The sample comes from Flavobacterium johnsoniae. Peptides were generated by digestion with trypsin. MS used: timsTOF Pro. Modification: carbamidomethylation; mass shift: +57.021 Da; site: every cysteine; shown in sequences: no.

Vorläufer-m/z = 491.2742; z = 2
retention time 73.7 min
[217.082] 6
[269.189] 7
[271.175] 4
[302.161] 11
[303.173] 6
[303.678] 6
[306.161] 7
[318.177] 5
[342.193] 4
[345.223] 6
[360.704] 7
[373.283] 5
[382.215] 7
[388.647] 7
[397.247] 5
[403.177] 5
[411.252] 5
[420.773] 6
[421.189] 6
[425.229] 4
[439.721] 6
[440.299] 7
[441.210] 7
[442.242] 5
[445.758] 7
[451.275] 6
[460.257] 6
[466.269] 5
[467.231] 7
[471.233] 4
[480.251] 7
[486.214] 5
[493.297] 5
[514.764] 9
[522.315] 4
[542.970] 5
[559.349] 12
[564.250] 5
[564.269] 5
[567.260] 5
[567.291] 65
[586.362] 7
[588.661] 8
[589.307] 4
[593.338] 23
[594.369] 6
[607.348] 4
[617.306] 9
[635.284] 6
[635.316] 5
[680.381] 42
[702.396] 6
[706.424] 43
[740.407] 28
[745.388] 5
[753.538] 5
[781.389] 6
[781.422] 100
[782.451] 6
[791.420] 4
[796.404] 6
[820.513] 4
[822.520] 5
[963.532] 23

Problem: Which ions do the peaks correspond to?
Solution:
- y6-H2O++, 382.215
- b4-H2O, 397.247
- internal SWF-H2O, 403.177
- internal SWF, 421.189
- y3, 480.251
- y4, 567.291
- y5, 680.381
- y6, 781.422

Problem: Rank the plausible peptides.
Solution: SLTLSWFK
Assignment confidence: 98%
Other possibilities: none found

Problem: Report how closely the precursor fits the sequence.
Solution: The theoretical value, m/z 491.2738, yields a relative error of +0.7 ppm.

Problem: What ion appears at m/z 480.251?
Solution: The peak at m/z 480.251 comes from y3, that is, the last 3 residues (WFK), charge 1+.

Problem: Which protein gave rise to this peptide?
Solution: Two-component system response regulator (BKM63_17800, A0A1J7C4V0), residues 384 to 391; the same sequence is also encoded elsewhere (other genes: 1).